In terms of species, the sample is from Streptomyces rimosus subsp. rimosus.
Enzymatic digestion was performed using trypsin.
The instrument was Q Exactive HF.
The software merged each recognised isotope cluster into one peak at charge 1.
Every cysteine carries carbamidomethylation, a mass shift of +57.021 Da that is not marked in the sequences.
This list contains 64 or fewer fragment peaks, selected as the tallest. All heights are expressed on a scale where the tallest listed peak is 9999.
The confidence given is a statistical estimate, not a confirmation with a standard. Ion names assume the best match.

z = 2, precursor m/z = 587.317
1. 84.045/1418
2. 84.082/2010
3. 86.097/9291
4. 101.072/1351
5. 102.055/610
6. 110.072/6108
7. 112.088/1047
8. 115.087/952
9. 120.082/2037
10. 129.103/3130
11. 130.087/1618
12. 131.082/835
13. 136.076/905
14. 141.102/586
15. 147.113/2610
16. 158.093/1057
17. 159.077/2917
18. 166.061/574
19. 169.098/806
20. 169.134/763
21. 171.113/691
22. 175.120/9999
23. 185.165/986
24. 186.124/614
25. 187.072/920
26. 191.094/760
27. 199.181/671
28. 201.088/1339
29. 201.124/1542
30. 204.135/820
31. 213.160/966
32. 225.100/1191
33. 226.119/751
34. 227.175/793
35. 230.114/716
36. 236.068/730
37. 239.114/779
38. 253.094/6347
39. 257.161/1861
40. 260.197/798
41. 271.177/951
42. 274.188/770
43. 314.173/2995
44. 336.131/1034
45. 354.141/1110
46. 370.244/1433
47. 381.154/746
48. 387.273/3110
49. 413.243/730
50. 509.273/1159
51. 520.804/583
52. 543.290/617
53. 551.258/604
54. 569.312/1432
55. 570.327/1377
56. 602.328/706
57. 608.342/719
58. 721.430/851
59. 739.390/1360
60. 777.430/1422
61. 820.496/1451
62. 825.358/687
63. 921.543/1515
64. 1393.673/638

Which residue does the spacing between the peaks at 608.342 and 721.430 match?
Taking the difference yields 113.088, in agreement with leucine or isoleucine (L/I), residue mass 113.084.

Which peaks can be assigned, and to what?
84.08 → imm(K-NH3)
86.10 → imm(L/I)
110.07 → imm(H)
120.08 → imm(F)
129.10 → y1-H2O
130.09 → y1-NH3
147.11 → y1
225.10 → a2
253.09 → b2
336.13 → b3-H2O
354.14 → b3
509.27 → y5
520.80 → y10-H2O²⁺
608.34 → y6
721.43 → y7
820.50 → y8
921.54 → y9

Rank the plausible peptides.
DHTVIVGFGTK
Est. probability: 98%